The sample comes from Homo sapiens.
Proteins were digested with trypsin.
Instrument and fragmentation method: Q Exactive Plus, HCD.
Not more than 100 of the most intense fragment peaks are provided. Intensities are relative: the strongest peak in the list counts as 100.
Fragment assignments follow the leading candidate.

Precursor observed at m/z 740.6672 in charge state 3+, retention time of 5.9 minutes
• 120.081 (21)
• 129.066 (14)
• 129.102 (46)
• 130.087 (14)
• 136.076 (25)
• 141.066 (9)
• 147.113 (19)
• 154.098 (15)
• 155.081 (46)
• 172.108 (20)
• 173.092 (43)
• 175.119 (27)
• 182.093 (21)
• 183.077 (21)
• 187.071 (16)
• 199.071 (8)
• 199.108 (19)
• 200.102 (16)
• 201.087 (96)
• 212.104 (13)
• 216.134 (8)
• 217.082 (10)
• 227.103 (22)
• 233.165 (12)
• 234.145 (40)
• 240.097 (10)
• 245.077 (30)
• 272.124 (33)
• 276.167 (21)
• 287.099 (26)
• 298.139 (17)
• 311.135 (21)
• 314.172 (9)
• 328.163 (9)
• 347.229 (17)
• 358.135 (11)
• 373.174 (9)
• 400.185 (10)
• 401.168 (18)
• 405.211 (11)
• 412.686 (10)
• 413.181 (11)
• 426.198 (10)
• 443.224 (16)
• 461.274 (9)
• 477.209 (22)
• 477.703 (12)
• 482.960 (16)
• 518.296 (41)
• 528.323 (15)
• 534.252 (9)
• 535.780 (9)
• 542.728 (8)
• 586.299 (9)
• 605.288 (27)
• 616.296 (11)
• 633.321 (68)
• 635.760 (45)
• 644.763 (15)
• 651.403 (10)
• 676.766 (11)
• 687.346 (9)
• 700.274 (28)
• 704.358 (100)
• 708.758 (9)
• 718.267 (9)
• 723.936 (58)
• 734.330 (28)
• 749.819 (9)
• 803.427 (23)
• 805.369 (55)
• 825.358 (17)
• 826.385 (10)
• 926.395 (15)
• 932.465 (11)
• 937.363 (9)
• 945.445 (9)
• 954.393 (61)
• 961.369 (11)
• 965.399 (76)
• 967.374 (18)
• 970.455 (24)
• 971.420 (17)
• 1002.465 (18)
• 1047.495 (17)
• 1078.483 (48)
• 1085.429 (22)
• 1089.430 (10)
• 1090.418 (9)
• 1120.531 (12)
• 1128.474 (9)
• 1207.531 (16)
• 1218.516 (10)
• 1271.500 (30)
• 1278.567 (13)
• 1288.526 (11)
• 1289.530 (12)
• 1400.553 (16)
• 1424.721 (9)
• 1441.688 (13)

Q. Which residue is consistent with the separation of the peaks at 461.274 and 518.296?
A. The observed gap, 57.022, agrees with the residue mass of glycine (G), 57.021.

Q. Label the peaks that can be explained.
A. 129.102: y1-H2O, 130.087: y1-NH3, 147.113: y1, 172.108: a2, 182.093: b2-H2O, 183.077: b2-NH3, 200.102: b2, 216.134: y2-H2O, 234.145: y2, 287.099: internal N(deam)GN, 311.135: b3-NH3, 328.163: b3, 347.229: y3, 358.135: internal AN(deam)GN, 400.185: internal N(deam)GNL, 412.686: b7-H2O^2, 413.181: b7-NH3^2, 461.274: y4, 477.209: b8-H2O^2, 477.703: b8-NH3^2, 518.296: y5, 542.728: b9-H2O^2, 616.296: y6-NH3, 633.321: y6, 635.760: b11-H2O^2, 644.763: b11^2, 700.274: b12-H2O^2, 704.358: y7, 749.819: b13-H2O^2, 803.427: y8, 825.358: b7-NH3, 932.465: y9, 954.393: b8-NH3, 971.420: b8, 1047.495: y10, 1085.429: b9-NH3, 1271.500: b11-NH3, 1288.526: b11, 1289.530: b11 iso1, 1400.553: b12-NH3

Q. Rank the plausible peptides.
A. QAQQDRDEMADEVAN(deam)GNLSK
Estimated probability: 99%
Close rivals: n/a

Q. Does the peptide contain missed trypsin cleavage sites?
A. Number missed: 1, directly after R6.

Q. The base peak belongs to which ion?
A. You are looking at y7 at m/z 704.358, which corresponds to the last 7 residues (ANGNLSK), charge 1+.

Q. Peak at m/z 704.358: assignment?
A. m/z 704.358 is due to y7, that is, the last 7 residues (ANGNLSK), charge 1+.

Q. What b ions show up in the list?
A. b2, b3, b8 and b11.